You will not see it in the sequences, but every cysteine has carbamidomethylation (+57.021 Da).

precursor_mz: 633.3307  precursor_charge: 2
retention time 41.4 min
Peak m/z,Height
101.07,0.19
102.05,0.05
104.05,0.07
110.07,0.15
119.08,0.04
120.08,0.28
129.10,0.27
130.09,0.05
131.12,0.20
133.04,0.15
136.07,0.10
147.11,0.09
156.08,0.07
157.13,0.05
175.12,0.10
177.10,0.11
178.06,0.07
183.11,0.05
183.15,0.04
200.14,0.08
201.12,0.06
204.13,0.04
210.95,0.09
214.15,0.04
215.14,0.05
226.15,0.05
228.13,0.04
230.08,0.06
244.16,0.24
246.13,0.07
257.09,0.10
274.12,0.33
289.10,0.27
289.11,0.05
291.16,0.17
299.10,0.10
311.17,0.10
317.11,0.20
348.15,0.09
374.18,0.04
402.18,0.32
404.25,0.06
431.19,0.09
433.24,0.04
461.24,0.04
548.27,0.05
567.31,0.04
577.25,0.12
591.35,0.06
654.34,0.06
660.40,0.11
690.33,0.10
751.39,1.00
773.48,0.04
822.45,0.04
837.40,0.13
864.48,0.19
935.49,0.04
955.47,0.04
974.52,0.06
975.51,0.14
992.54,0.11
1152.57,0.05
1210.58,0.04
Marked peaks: 147.11 [y(1) +K] | 204.13 [y(2) +G] | 291.16 [y(3) +S] | 404.25 [y(4) +L] | 567.31 [y(5) +Y] | 654.34 [y(6) +S] | 751.39 [y(7) +P] | 864.48 [y(8) +I] | 992.54 [y(9) +Q] | 1152.57 [y(10) +C] | 274.12 [b(2) +IC] | 402.18 [b(3) +Q] | 129.10 [y(1)-H2O] | 130.09 [y(1)-NH3] | 974.52 [y(9)-H2O] | 975.51 [y(9)-NH3] | 246.13 [a(2)] | 374.18 [a(3)] | 348.15 [PSY internal] | 461.24 [IPSY internal] | 548.27 [PSYLS internal] | 101.07 [Imm-Q] | 133.04 [Imm-C(cam)] | 136.07 [Imm-Y]
Peptide call: ICQIPSYLSGK
Confidence: 0.99
Mods: only the fixed ones
Elemental formula: C56H92N14O17S
Calculated monoisotopic mass: 1264.6486 Da
Error: -1.4 ppm
Intensity explained: 50%
Backbone bonds with an ion: 10 of 10
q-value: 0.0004
Source protein: Betaine--homocysteine S-methyltransferase 1-like isoform X1 (LOC116297504, A0A6P8I1E8)
Protein positions: 115-125
Precursor neutral mass: 1264.647 Da

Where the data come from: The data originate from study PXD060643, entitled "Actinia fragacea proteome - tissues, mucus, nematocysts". The sample was sourced from Actinia fragacea. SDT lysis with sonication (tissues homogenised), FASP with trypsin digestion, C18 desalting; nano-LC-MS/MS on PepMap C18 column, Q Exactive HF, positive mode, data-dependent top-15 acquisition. Sample conditions: extract: SDT buffer protein extract, trypsin digest. Cleavage enzyme: trypsin. Acquisition was done on Q Exactive HF.